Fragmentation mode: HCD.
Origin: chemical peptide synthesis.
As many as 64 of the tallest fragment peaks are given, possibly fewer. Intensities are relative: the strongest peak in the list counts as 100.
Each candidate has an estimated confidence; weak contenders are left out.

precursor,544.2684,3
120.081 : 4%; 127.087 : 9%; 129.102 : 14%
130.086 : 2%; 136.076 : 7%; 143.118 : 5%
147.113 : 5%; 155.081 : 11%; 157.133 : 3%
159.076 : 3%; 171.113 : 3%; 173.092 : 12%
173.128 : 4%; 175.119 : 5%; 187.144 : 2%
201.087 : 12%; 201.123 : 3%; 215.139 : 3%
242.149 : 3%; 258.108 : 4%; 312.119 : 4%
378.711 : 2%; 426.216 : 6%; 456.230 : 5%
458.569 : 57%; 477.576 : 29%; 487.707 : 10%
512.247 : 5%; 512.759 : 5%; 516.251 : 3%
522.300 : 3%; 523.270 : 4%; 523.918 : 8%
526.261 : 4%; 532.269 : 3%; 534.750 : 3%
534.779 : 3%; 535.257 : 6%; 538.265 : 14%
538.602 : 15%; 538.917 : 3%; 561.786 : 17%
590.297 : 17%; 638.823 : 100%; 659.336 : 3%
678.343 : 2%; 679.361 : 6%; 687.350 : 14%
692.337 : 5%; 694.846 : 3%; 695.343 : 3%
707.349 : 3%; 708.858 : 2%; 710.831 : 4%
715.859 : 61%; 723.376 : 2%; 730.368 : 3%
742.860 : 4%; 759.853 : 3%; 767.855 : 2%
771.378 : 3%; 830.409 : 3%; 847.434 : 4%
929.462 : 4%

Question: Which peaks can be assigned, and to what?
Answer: 638.823 y13++; 715.859 y15++; 458.569 y14+++; 477.576 y15+++; 590.297 y12++; 561.786 y11++; 538.602 precursor-H2O+++ iso1; 538.265 precursor-H2O+++; 687.350 y14++; 173.092 a2; 201.087 b2; 155.081 int(GP); 127.087 int(GP-CO); 175.119 y1; 258.108 b3; 526.261 y5-NH3; 707.349 y15-NH3++; 516.251 b11++; 771.378 y16-H2O++; 378.711 y7++; 678.343 y14-H2O++

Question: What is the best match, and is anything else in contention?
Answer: AEGPPGPPGDRGPVGDR (confidence 0.99)